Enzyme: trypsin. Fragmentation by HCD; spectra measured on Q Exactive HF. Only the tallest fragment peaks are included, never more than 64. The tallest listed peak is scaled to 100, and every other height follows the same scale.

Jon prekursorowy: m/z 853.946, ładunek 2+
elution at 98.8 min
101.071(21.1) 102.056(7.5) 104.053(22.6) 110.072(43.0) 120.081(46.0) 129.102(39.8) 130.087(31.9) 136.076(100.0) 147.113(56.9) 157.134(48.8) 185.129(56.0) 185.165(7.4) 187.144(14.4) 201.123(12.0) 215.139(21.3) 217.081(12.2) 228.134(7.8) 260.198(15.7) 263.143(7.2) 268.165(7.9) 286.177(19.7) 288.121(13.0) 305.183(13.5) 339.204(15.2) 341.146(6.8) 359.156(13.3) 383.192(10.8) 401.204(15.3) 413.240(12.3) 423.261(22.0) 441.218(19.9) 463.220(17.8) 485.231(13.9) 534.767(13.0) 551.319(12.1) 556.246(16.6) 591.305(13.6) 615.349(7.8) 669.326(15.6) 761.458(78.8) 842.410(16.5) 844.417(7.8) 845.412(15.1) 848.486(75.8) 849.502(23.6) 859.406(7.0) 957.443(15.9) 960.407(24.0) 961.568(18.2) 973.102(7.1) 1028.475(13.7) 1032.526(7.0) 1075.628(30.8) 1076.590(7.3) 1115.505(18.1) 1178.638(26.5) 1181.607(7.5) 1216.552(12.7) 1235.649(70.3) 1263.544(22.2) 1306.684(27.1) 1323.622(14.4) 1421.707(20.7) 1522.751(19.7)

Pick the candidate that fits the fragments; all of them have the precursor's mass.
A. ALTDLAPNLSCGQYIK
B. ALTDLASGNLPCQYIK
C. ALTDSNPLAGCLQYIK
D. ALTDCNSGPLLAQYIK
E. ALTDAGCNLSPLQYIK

E, which is ALTDAGCNLSPLQYIK. The b and y ions that match come to 10 for A, 10 for B, 10 for C, 10 for D and 17 for E.

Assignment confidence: high
Marked peaks:
101.071	imm. Q
129.102	y1-H2O
130.087	y1-NH3
136.076	imm. Y
147.113	y1
157.134	a2
185.129	b2
187.144	int. LT-CO
201.123	int. LS
215.139	int. LT
217.081	int. TD
228.134	int. NL
260.198	y2
268.165	b3-H2O
286.177	b3
288.121	int. TDA
339.204	int. PLQ
383.192	b4-H2O
401.204	b4
423.261	y3
551.319	y4
615.349	int. PLQYI
761.458	y6
848.486	y7
859.406	b9
961.568	y8
1075.628	y9
1178.638	y10
1235.649	y11
1306.684	y12
1421.707	y13
1522.751	y14